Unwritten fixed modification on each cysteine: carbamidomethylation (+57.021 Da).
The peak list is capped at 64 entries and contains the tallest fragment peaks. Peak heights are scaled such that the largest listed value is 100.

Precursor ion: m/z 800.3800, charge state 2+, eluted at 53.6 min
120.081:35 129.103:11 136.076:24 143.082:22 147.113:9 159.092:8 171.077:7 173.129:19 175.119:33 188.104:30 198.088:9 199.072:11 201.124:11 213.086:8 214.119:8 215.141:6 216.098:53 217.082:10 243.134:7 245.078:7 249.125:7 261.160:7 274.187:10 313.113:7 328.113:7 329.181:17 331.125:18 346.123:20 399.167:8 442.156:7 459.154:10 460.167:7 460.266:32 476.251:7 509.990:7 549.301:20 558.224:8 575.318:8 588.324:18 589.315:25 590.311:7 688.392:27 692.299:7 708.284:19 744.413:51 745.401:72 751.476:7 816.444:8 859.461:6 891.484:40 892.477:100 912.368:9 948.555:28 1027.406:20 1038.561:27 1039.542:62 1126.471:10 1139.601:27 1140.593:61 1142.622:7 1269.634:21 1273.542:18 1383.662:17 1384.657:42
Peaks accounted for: y1 +R at 175.119, y2 +V at 274.187, y3 +W at 460.266, y4 +Q(+0.98) at 589.315, y6 +GV at 745.401, y7 +F at 892.477, y8 +F at 1039.542, y9 +T at 1140.593, y10 +E at 1269.634, y11 +D at 1384.657, b2 +NT at 216.098, b3 +D at 331.125, b4 +E at 460.167, b6 +TF at 708.284, b8 +FG at 912.368, b2-H2O at 198.088, b2-NH3 at 199.072, b3-H2O at 313.113, b4-H2O at 442.156, a2 at 188.104, internal TD at 217.082, internal DE at 245.078, internal TF at 249.125, internal TDE-H2O at 328.113, internal TDE at 346.123, immonium F at 120.081, immonium W at 159.092
Candidate sequences:
  NTDETFFGVQ(+0.98)WVR, confident, 98%
Elemental formula: C73H102N18O23; Calculated mass: 1598.7365 Da; Error: +5.6 ppm; Intensity explained: 57%; Cleavages seen: 11 of 12; From protein: CD70 antigen (CD70, P32970); Species: Homo sapiens

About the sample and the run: This one is from Homo sapiens. Enzyme: trypsin. Ions fragmented via HCD.